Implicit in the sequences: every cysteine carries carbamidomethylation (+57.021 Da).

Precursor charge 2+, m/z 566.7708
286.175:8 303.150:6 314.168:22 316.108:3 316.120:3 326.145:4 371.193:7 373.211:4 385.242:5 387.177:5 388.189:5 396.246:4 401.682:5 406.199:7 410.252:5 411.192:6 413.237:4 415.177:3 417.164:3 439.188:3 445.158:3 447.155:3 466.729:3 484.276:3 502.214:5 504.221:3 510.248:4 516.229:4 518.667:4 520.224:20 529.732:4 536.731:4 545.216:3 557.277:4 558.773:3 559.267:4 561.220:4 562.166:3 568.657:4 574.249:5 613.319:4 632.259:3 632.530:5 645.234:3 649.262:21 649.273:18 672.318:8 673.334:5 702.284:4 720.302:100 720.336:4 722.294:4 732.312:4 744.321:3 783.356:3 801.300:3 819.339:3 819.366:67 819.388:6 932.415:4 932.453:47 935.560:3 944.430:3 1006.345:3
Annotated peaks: 520.22 (y4), 649.27 (y5), 720.30 (y6), 819.37 (y7), 932.45 (y8), 466.73 (y8^2+), 314.17 (b3), 413.24 (b4), 484.28 (b5), 613.32 (b6), 502.21 (y4-H2O), 702.28 (y6-H2O), 401.68 (y7-NH3^2+), 286.18 (a3), 385.24 (a4), 445.16 (AEDE internal)
First choice: AEIVAEDEKE
Match probability: 99%
Next best: nothing close
Modifications: none | Calculated mass: 1131.5295 Da | Precursor error: -2.2 ppm | Explained intensity: 60% | Bonds covered: 5 of 9 | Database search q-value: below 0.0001 | From protein: 3-dehydroquinate synthase (aroB, B8H332) | Species: Caulobacter vibrioides | Neutral mass: 1131.527 Da | Specificity: one end was not made by the enzyme | Order not shown by the fragments: A1-E2, D7-E10

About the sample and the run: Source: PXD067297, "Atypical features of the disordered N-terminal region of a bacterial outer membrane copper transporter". The material is from Caulobacter vibrioides NA1000. Conditions of this sample: strain: NA1000; medium: PYE. Proteins were proteolysed with trypsin. Data were collected on timsTOF Pro.